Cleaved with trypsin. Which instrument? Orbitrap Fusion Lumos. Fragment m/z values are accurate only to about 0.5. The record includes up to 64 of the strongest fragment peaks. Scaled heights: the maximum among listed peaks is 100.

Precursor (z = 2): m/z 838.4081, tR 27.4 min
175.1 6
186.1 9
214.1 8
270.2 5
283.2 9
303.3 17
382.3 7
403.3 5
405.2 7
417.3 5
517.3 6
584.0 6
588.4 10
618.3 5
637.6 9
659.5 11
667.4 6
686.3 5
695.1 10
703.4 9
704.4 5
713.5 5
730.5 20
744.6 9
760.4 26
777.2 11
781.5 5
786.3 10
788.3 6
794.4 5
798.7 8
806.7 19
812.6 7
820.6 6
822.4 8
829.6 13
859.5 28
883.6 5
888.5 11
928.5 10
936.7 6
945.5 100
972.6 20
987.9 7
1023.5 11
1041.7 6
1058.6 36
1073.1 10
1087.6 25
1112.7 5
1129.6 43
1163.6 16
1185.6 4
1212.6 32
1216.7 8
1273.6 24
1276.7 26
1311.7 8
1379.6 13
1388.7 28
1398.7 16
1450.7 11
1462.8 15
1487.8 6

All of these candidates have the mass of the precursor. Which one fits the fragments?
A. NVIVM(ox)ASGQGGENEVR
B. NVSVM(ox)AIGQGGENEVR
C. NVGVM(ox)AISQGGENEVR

B - NVSVM(ox)AIGQGGENEVR. Matches (b and y ions) = 12 for A, 16 for B and 12 for C.

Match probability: 99%
Labelled peaks:
- y1, 175.1
- a2, 186.1
- b2, 214.1
- b3-H2O, 283.2
- b4-H2O, 382.3
- y3, 403.3
- y4, 517.3
- b6, 618.3
- y6-NH3, 686.3
- y6, 703.4
- y6 isotope, 704.4
- b7-H2O, 713.5
- y7, 760.4
- y15 2+, 781.5
- parent-H2O 2+, 829.6
- y8, 888.5
- y9-NH3, 928.5
- y9, 945.5
- y10-NH3, 1041.7
- y10, 1058.6
- y11-NH3, 1112.7
- y11, 1129.6
- b13, 1273.6
- y12, 1276.7
- y14, 1462.8